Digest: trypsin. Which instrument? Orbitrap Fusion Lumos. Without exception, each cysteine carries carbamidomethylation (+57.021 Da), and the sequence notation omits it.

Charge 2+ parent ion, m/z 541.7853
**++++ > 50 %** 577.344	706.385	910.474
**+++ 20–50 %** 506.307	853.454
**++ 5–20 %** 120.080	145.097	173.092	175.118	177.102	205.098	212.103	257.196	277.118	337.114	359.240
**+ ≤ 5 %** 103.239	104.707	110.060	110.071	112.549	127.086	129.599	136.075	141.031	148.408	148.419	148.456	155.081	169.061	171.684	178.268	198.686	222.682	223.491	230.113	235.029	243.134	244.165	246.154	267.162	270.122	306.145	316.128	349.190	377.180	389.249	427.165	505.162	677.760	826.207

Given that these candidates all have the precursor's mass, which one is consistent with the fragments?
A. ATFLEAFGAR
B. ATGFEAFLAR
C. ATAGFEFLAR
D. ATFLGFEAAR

B
b and y ions matched: 4 for A, 11 for B, 6 for C and 4 for D.

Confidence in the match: very strong
What each peak is: 175.118: y1 | 246.154: y2 | 359.240: y3 | 506.307: y4 | 577.344: y5 | 706.385: y6 | 853.454: y7 | 910.474: y8 | 173.092: b2 | 230.113: b3 | 377.180: b4 | 155.081: b2-H2O | 212.103: b3-H2O | 145.097: a2 | 177.102: int GF-CO | 205.098: int GF | 277.118: int FE | 306.145: int TGF | 120.080: immonium F